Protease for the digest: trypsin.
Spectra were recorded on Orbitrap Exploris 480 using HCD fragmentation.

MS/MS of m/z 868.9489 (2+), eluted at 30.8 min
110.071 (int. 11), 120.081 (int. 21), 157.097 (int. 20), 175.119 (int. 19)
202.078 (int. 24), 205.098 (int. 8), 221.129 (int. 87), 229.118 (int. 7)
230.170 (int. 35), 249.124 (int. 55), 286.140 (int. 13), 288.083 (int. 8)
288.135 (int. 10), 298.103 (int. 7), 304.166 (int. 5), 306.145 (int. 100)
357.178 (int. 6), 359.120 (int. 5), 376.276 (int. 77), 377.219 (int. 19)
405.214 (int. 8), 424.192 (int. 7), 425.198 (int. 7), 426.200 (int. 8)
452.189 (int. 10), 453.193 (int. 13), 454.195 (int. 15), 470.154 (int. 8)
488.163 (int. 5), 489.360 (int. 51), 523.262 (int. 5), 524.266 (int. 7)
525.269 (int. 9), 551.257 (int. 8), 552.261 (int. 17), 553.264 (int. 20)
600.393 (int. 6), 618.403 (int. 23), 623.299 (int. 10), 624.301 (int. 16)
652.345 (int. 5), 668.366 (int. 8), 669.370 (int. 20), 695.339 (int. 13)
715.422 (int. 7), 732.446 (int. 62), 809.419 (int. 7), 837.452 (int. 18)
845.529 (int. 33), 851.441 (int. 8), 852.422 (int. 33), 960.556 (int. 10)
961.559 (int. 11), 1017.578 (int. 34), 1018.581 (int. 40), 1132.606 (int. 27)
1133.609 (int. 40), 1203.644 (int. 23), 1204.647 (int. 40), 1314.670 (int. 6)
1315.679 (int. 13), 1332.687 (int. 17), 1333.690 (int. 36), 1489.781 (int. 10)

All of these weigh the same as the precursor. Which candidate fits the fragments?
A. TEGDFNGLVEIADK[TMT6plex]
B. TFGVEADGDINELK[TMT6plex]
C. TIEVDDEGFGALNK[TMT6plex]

Answer B: TFGVEADGDINELK[TMT6plex]. Matched ions (b and y): 1 for A, 13 for B and 1 for C.

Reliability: confident, 99%
Ions assigned: y1 376.276 | y2 489.360 | y3 618.403 | y4 732.446 | y5 845.529 | y6 960.556 | y7 1017.578 | y8 1132.606 | y9 1203.644 | y10 1332.687 | b2 249.124 | b3 306.145 | b4 405.214 | y3-H2O 600.393 | y4-NH3 715.422 | y10-H2O 1314.670 | y13-H2O++ 809.419 | b3-H2O 288.135 | a2 221.129 | a4 377.219 | internal-GV 157.097 | internal-FG 205.098 | internal-VE 229.118 | internal-GVE 286.140 | internal-DGD 288.083 | internal-FGV 304.166 | internal-INE 357.178 | internal-ADGD 359.120 | F immonium 120.081 | intact tag 230.170 | y6 M+1 961.559 | y7 M+1 1018.581